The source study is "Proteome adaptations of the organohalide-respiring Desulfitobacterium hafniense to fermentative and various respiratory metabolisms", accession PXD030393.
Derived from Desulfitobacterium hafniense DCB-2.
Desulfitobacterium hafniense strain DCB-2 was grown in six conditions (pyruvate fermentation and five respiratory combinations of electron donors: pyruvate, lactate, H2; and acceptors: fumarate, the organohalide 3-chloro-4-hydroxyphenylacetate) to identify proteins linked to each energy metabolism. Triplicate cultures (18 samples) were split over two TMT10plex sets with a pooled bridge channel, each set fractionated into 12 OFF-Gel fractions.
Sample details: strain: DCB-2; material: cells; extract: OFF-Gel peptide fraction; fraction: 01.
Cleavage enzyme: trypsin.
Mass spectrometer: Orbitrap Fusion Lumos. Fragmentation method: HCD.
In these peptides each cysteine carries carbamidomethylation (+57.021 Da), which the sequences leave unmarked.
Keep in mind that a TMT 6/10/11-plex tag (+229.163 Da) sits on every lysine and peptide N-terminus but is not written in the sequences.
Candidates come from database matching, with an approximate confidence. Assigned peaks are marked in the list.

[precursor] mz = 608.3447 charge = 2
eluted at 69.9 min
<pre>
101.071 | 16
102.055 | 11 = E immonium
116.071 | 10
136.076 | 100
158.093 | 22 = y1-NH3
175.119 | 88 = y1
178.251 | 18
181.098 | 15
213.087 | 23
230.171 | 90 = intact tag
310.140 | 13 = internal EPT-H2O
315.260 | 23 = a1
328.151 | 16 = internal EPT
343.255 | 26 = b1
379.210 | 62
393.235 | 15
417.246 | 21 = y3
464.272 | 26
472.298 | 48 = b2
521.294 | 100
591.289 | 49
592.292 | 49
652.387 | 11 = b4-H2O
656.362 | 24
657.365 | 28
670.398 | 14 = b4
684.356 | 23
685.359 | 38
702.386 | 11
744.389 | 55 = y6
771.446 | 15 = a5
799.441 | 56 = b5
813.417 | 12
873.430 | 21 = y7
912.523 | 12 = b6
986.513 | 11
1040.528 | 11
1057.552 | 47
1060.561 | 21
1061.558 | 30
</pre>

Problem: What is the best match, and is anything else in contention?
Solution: IEPTEIER - 0.99
Likely also present: YAGYQASGSDPDFGR [z=3] - y3 379.210, b2 464.272, b3 521.294, y5 591.289, b4 684.356